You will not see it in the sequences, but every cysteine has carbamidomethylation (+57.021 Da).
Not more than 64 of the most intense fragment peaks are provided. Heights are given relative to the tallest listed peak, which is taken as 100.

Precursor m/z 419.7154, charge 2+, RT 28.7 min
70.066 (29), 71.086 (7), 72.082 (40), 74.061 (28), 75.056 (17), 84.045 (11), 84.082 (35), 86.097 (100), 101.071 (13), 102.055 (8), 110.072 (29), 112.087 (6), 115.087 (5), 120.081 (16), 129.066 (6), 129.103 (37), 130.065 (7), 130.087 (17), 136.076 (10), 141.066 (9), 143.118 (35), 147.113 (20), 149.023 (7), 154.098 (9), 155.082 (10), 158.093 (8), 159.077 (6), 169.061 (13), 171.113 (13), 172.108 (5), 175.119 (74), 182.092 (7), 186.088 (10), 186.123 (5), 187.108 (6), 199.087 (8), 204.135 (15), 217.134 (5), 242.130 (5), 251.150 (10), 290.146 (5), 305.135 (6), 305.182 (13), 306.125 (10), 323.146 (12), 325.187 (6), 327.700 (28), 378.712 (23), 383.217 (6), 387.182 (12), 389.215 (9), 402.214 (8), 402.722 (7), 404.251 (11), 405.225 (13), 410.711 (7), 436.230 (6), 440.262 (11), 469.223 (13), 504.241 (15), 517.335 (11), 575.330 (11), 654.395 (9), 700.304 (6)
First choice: QAGIFM(+15.99)R
Confidence: probable, 90%
Other candidates: none
PTMs: oxidation on M6
Elemental formula: C36H59N11O10S
Monoisotopic mass: 837.4167 Da
Matched intensity: 30%
Bonds covered: 2 of 6
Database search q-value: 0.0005
Order not fixed by the main ion series: Q1-I4, F5-M6
Identified fragments:
70.066 29 unassigned
71.086 7 unassigned
72.082 40 unassigned
74.061 28 unassigned
75.056 17 unassigned
84.045 11 Imm-Q-NH3
84.082 35 unassigned
86.097 100 Imm-L/I
101.071 13 a1
102.055 8 unassigned
110.072 29 unassigned
112.087 6 Imm-R-NH3
115.087 5 unassigned
120.081 16 Imm-F
129.066 6 unassigned
129.103 37 unassigned
130.065 7 unassigned
130.087 17 unassigned
136.076 10 unassigned
141.066 9 unassigned
143.118 35 unassigned
147.113 20 unassigned
149.023 7 unassigned
154.098 9 unassigned
155.082 10 unassigned
158.093 8 y1-NH3
159.077 6 unassigned
169.061 13 unassigned
171.113 13 unassigned
172.108 5 a2
175.119 74 y1
182.092 7 b2-H2O
186.088 10 unassigned
186.123 5 unassigned
187.108 6 unassigned
199.087 8 unassigned
204.135 15 unassigned
217.134 5 unassigned
242.130 5 unassigned
251.150 10 unassigned
290.146 5 unassigned
305.135 6 unassigned
305.182 13 unassigned
306.125 10 unassigned
323.146 12 unassigned
325.187 6 unassigned
327.700 28 unassigned
378.712 23 unassigned
383.217 6 unassigned
387.182 12 unassigned
389.215 9 unassigned
402.214 8 unassigned
402.722 7 unassigned
404.251 11 unassigned
405.225 13 y3-CH4SO
410.711 7 parent-H2O(2+)
436.230 6 unassigned
440.262 11 unassigned
469.223 13 y3
504.241 15 unassigned
517.335 11 unassigned
575.330 11 y5-CH4SO
654.395 9 unassigned
700.304 6 unassigned

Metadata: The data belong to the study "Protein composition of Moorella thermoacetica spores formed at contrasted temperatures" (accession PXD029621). The sample was obtained from Moorella thermoacetica ATCC 39073. Experimental condition: strain: ATCC 39073; material: spores; treatment: sporulation at 55 °C; medium: meat liver agar; extract: total spore protein extract. Enzymatic digestion was performed using trypsin. Recorded with HCD fragmentation (instrument: Exactive Plus).